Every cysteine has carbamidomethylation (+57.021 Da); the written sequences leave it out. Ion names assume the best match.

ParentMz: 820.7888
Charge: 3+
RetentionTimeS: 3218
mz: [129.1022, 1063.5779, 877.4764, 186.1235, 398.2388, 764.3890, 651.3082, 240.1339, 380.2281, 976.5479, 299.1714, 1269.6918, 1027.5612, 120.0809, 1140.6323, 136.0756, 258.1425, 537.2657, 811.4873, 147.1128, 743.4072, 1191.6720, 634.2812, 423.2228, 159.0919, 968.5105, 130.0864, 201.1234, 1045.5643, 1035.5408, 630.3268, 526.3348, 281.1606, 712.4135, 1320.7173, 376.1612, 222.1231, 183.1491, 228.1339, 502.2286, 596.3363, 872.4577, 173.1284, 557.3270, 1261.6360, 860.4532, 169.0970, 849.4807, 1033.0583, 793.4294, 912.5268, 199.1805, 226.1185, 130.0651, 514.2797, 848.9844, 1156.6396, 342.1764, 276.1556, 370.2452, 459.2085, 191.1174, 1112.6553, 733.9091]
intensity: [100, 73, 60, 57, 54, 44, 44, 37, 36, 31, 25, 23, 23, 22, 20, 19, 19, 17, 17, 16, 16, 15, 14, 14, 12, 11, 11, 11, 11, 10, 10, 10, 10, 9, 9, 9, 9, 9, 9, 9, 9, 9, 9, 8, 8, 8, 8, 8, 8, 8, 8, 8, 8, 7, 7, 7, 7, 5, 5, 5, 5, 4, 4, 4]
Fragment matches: 147.1128 [y1 +K] | 276.1556 [y2 +E] | 423.2228 [y3 +F] | 537.2657 [y4 +N] | 651.3082 [y5 +N] | 764.3890 [y6 +I] | 877.4764 [y7 +L] | 976.5479 [y8 +V] | 1063.5779 [y9 +S] | 1191.6720 [y10 +K] | 596.3363 [y10^2+] | 1320.7173 [y11 +E] | 299.1714 [b3 +(+42.01)-AGK] | 398.2388 [b4 +V] | 526.3348 [b5 +K] | 712.4135 [b6 +W] | 811.4873 [b7 +V] | 912.5268 [b8 +T] | 1027.5612 [b9 +D] | 514.2797 [b9^2+] | 1140.6323 [b10 +I] | 1269.6918 [b11 +E] | 848.9844 [b15^2+] | 129.1022 [y1-H2O] | 130.0864 [y1-NH3] | 258.1425 [y2-H2O] | 634.2812 [y5-NH3] | 860.4532 [y7-NH3] | 1045.5643 [y9-H2O] | 281.1606 [b3-H2O] | 380.2281 [b4-H2O] | 733.9091 [b13-H2O^2+] | 370.2452 [a4] | 173.1284 [internal VT-CO] | 186.1235 [internal GK] | 201.1234 [internal VT] | 228.1339 [internal IN] | 342.1764 [internal INN] | 376.1612 [internal NNF] | 459.2085 [internal TDIE] | 502.2286 [internal WVTD] | 120.0809 [imm. F] | 159.0919 [imm. W] | 849.4807 [b15^2+ isotope]
Leading candidate: (+42.01)-AGKVKWVTDIEKSVLINNFEK
Assignment confidence: 99%
Theoretical neutral mass: 2459.3424 Da | Matched intensity: 81% | Taxon: Homo sapiens | Stretches of unproven order: A1-K3

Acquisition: This one is from Homo sapiens. Proteins were proteolysed with trypsin. Fragmentation by HCD.